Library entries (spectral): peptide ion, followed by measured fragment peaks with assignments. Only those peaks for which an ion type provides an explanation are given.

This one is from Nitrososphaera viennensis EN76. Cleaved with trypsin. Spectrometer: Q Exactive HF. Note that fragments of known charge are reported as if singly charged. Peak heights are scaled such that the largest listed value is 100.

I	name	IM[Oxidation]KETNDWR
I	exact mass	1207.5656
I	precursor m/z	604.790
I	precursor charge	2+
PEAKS
    84.081=20 Imm-K-NH3
    86.097=32 Imm-L/I
    101.108=4 Imm-K
    159.092=2 Imm-W
    175.118=7 y1
    197.128=10 b2-CH4SO
    261.126=15 b2
    276.138=7 int(M[Oxidation]K)
    325.223=2 b3-CH4SO
    344.171=3 y2-NH3
    361.198=82 y2
    389.222=2 b3
    454.264=4 b4-CH4SO
    466.217=2 y7-NH3^2
    518.264=4 b4
    590.266=6 y4
    691.314=25 y5
    784.382=4 b7-CH4SO
    802.343=4 y6-H2O
    820.357=41 y6
    848.377=3 b7
    931.426=4 y7-NH3
    948.452=100 y7
    1031.490=21 y8-CH4SO
    1095.487=24 y8
    1208.568=26 precursor
Posterior probability: 99%

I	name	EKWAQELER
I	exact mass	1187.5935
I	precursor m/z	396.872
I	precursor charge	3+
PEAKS
    84.045=89 Imm-E-H2O
    84.081=19 Imm-K-NH3
    86.097=100 Imm-L/I
    101.071=23 Imm-Q
    102.055=40 a1
    158.092=12 y1-NH3
    175.119=81 y1
    209.126=8 y3^2
    240.134=27 b2-H2O
    286.150=13 y2-H2O
    287.134=7 y2-NH3
    304.161=63 y2
    328.672=9 y5-H2O^2
    417.245=98 y3
    426.213=18 b3-H2O
    497.251=43 b4-H2O
    514.277=18 int(KWAQ)
    528.277=32 y4-H2O
    546.287=74 y4
    657.319=37 y5-NH3
Posterior probability: 99%

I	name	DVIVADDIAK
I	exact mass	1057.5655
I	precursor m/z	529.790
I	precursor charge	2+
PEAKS
    84.081=8 Imm-K-NH3
    86.097=100 Imm-L/I
    129.102=11 y1-H2O
    147.113=7 y1
    171.112=3 int(VA)
    185.128=3 int(IA)
    185.165=31 int(VI-CO)
    187.107=59 a2
    200.139=4 y2-H2O
    201.123=5 y2-NH3
    213.160=17 int(VI)
    215.102=36 b2
    218.150=8 y2
    231.061=3 int(DD)
    284.196=3 int(IVA)
    302.097=5 int(ADD)
    328.186=15 b3
    331.233=5 y3
    401.166=5 int(VADD)
    415.182=5 int(ADDI)
    446.259=7 y4
    561.286=4 y5
    632.324=44 y6
    731.392=42 y7
    844.475=22 y8
Posterior probability: 99%

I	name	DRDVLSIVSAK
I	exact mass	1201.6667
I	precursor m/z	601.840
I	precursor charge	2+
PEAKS
    84.081=5 Imm-K-NH3
    86.097=17 Imm-L/I
    129.102=11 y1-H2O
    130.086=7 y1-NH3
    147.113=15 y1
    218.150=7 y2
    305.182=13 y3
    404.250=4 y4
    668.333=3 b6-H2O
    686.346=6 b6
    771.435=2 a7
    799.430=15 b7
    870.503=6 a8
    898.500=7 b8
    967.521=5 b9-H2O
    985.532=6 b9
    1056.567=6 b10
    1087.647=13 y10
    1202.676=100 precursor
Posterior probability: 99%

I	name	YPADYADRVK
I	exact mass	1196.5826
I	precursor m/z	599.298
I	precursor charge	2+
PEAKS
    84.081=4 Imm-K-NH3
    129.102=7 y1-H2O
    130.086=3 y1-NH3
    136.076=31 Imm-Y
    141.102=12 int(PA-CO)
    147.112=5 y1
    169.097=9 int(PA)
    233.128=15 a2
    246.182=2 y2
    261.123=16 b2
    284.123=11 int(PAD)
    332.160=3 b3
    402.283=8 y3
    419.192=3 a4
    433.721=3 y7^2
    447.187=7 b4
    469.241=5 y8^2
    508.762=3 y9-H2O^2
    509.257=4 y9-NH3^2
    517.308=5 y4
    571.323=2 y5-NH3
    588.346=13 y5
    734.384=2 y6-NH3
    751.409=20 y6
    848.423=2 y7-H2O
    849.420=2 y7-H2O 13C
    866.436=30 y7
    919.459=2 y8-H2O
    920.441=2 y8-NH3
    937.473=47 y8
    1034.526=100 y9
    1197.589=36 precursor
Posterior probability: 99%

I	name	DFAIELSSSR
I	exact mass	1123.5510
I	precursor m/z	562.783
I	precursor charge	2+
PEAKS
    84.045=3 Imm-E-H2O
    86.097=29 Imm-L/I
    88.040=3 a1
    120.081=15 Imm-F
    157.134=10 int(AI-CO)
    175.119=6 y1
    185.128=8 int(AI)
    191.118=6 int(FA-CO)
    215.139=3 int(IE-CO)
    219.112=4 int(FA)
    235.108=79 a2
    243.134=7 int(IE)
    263.102=72 b2
    316.129=3 b3-H2O
    332.158=3 y3-NH3
    334.139=58 b3
    349.183=10 y3
    436.215=26 y4
    549.298=37 y5
    660.325=7 y6-H2O
    678.341=100 y6
    791.425=52 y7
    862.462=55 y8
Posterior probability: 99%